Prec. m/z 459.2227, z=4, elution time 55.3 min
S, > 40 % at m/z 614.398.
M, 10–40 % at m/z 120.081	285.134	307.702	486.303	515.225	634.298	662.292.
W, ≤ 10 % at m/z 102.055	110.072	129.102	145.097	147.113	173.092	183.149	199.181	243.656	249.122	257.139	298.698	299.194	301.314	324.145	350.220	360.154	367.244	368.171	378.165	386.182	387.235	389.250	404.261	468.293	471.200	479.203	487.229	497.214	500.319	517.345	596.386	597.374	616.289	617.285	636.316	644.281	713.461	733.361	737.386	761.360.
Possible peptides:
- TAENFRQFCTGEFRK, probability 0.90
Molecular formula: C80H120N24O24S; Precursor error: -0.6 ppm; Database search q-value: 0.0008; Residues the ladder does not order: T1-A2, E3-F5, R6-C9, T10-R14
Ions assigned: 147.113 y1; 737.386 y6; 636.316 y10²⁺; 173.092 b2; 129.102 y1-H2O; 145.097 a2; 102.055 imm. E; 120.081 imm. F
Probable co-eluting peptide: HFTEFVPLRTK (3+, m/z 458.92): 285.134 b2; 386.182 b3; 404.261 y3; 515.225 b4; 517.345 y4; 614.398 y5; 662.292 b5; 761.360 b6

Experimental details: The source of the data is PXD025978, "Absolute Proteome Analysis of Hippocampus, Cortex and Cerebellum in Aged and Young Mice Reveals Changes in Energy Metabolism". The sample originates from Mus musculus. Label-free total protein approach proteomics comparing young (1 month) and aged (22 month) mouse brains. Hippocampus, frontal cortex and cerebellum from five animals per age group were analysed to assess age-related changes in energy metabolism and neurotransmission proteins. The enzyme used for digestion was trypsin. Instrument used: Q Exactive HF. Fragmentation used: HCD.